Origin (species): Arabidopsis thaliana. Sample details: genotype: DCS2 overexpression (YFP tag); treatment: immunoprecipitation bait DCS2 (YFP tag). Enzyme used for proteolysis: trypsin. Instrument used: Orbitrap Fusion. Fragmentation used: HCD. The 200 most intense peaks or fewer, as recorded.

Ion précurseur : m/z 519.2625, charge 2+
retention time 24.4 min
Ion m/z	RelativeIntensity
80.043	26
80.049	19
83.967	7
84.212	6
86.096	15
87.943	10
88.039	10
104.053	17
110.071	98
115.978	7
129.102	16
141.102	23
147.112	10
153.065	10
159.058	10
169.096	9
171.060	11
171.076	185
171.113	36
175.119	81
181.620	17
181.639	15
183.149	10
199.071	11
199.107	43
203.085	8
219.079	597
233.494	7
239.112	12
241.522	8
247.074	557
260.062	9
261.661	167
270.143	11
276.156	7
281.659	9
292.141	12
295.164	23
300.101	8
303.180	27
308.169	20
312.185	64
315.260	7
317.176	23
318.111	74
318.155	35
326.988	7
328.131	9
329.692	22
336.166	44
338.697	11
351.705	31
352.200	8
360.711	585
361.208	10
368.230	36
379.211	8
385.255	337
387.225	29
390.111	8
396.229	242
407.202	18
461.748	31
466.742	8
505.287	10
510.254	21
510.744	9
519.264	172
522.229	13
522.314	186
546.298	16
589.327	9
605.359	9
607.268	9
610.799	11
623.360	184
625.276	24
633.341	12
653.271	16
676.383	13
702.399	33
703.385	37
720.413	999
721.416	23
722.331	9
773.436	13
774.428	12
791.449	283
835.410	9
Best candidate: DMAPTHPIR, 99%
Modified residues: none
Calculated monoisotopic mass: 1036.5124 Da
Precursor mass error: -1.9 ppm
Matched intensity: 89%
Bond coverage: 7 of 8
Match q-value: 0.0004
Source protein: 14-3-3-like protein G-BOX factor 14 lambda (GRF6, P48349)
Residues: 168-176
Identified fragments: 720.413 is y6, 219.079 is a2, 360.711 is y6^2, 247.074 is b2, 385.255 is y3, 791.449 is y7, 396.229 is y7^2, 522.314 is y4, 623.360 is y5, 519.264 is prec^2, 261.661 is y4^2, 110.071 is immonium H, 175.119 is y1, 318.111 is b3, 312.185 is y5^2, 336.166 is int. PTH, 199.107 is int. PT, 703.385 is y6-NH3, 171.113 is int. PT-CO, 368.230 is y3-NH3, 318.155 is int. PTH-H2O, 702.399 is y6-H2O, 461.748 is y8^2, 351.705 is y6-H2O^2, 387.225 is y7-H2O^2, 303.180 is y5-H2O^2, 625.276 is a6, 141.102 is int. AP-CO, 721.416 is y6 isotope, 510.254 is prec-H2O^2, 407.202 is int. APTH, 104.053 is immonium M, 546.298 is int. PTHPI, 653.271 is b6, 86.096 is immonium L/I, 773.436 is y7-H2O, 774.428 is y7-NH3, 239.112 is int. TH, 270.143 is int. APT, 505.287 is y4-NH3, 88.039 is a1, 510.744 is prec-NH3^2, 169.096 is int. AP, 300.101 is b3-H2O, 352.200 is y6-NH3^2, 203.085 is int. MA